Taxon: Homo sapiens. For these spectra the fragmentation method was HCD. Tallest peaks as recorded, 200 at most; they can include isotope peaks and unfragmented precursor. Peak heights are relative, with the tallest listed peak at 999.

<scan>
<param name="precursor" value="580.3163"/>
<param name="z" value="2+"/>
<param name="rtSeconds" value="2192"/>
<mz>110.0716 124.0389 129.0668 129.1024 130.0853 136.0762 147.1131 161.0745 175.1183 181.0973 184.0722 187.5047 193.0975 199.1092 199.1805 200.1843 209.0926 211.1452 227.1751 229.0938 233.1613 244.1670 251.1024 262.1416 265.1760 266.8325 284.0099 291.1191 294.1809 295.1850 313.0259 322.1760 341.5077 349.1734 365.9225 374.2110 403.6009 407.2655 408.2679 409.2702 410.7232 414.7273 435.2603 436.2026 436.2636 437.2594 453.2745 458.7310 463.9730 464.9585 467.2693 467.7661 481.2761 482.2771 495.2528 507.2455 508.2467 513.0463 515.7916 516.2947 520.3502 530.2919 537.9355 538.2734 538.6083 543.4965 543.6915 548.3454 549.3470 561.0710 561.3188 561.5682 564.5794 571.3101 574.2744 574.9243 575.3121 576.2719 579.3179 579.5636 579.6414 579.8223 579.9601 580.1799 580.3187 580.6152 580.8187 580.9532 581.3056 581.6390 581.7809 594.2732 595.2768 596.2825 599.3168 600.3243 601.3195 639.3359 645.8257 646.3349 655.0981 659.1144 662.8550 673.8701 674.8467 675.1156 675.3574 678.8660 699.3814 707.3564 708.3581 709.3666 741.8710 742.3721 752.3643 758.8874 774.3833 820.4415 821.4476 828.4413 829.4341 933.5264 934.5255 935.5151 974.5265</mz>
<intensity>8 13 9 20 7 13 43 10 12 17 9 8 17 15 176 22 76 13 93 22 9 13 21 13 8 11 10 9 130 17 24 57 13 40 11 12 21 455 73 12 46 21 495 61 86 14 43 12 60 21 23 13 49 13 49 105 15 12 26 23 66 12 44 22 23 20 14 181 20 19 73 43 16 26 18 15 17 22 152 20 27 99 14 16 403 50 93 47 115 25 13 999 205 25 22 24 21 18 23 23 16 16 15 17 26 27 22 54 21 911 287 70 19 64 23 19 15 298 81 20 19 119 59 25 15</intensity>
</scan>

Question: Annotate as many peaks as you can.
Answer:
147.1131: y1
262.1416: y2
349.1734: y3
436.2026: y4
507.2455: y5
594.2732: y6
707.3564: y7
820.4415: y8
410.7232: y8^2+
933.5264: y9
467.2693: y9^2+
515.7916: y10^2+
453.2745: b4
129.1024: y1-H2O
130.0853: y1-NH3
576.2719: y6-H2O
209.0926: b2-H2O
322.1760: b3-H2O
435.2603: b4-H2O
548.3454: b5-H2O
199.1092: a2
571.3101: p-H2O^2+
580.3187: p^2+
199.1805: internal-II-CO
211.1452: internal-PI
227.1751: internal-II
200.1843: internal-II-CO iso1
436.2636: b4-H2O iso1
508.2467: y5 iso1
516.2947: y10^2+ iso1
549.3470: b5-H2O iso1
580.8187: p^2+ iso1
595.2768: y6 iso1
596.2825: y6 iso2
708.3581: y7 iso1
709.3666: y7 iso2
821.4476: y8 iso1
934.5255: y9 iso1

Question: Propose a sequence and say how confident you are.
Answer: EPIIISASSDK [near certain, 99%]

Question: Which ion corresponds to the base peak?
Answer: The peak at m/z 594.2732 is assigned to y6, which represents the last 6 residues (SASSDK), charge 1+.

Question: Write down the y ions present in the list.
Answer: y1, y2, y3, y4, y5, y6, y7, y8, y9 and y10.